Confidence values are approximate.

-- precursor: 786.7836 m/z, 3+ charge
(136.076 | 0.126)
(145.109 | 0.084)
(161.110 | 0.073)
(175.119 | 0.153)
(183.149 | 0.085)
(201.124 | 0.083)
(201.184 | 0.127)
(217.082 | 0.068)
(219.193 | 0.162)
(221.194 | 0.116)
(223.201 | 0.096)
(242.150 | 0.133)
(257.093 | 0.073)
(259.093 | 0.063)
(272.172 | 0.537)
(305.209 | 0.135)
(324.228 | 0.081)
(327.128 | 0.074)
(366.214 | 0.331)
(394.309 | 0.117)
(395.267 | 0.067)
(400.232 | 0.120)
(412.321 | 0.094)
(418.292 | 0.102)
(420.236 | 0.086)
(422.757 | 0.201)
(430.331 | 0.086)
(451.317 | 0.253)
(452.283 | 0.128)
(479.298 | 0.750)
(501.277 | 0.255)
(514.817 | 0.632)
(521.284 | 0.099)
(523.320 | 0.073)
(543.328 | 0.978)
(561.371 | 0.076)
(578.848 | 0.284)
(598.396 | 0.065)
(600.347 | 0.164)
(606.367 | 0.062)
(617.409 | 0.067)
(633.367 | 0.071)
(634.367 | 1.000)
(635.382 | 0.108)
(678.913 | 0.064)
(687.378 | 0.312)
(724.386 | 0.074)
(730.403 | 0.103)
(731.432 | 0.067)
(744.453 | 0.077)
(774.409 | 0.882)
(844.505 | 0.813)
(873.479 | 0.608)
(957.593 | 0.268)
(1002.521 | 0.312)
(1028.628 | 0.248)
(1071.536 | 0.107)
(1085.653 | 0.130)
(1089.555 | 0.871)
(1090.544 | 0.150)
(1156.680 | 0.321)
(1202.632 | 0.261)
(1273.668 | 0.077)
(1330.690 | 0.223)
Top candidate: [+304.2054]-DTIPLLAGALSEVSSVTQPR (prob. 90%)
Modifications: an iTRAQ 8-plex tag on the N-terminus | Molecular formula: C96[13C]7H176N27[15N]O34 | Calculated mass: 2357.3109 Da | Error: +7.7 ppm | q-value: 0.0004 | Species: Phaeodactylum tricornutum | Order not fixed by the main ion series: none
Peaks accounted for: 175.119 (y1) | 201.124 (int LS) | 217.082 (int SE) | 242.150 (int LAG) | 272.172 (y2) | 324.228 (int IPL) | 395.267 (int PLLA) | 400.232 (y3) | 420.236 (b1) | 452.283 (int PLLAG) | 501.277 (y4) | 521.284 (b2) | 523.320 (int PLLAGA) | 600.347 (y5) | 606.367 (a3) | 634.367 (b3) | 687.378 (y6) | 731.432 (b4) | 774.409 (y7) | 844.505 (b5) | 873.479 (y8) | 957.593 (b6) | 1002.521 (y9) | 1028.628 (b7) | 1071.536 (y10-H2O) | 1085.653 (b8) | 1089.555 (y10) | 1156.680 (b9) | 1202.632 (y11) | 1273.668 (y12) | 1330.690 (y13)

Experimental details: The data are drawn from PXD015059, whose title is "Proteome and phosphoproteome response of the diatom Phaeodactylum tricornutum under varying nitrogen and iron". The sample was obtained from Phaeodactylum tricornutum. Conditions of this sample: material: cells. Protein digestion was performed with trypsin. What were the spectra measured on? LTQ Orbitrap Velos.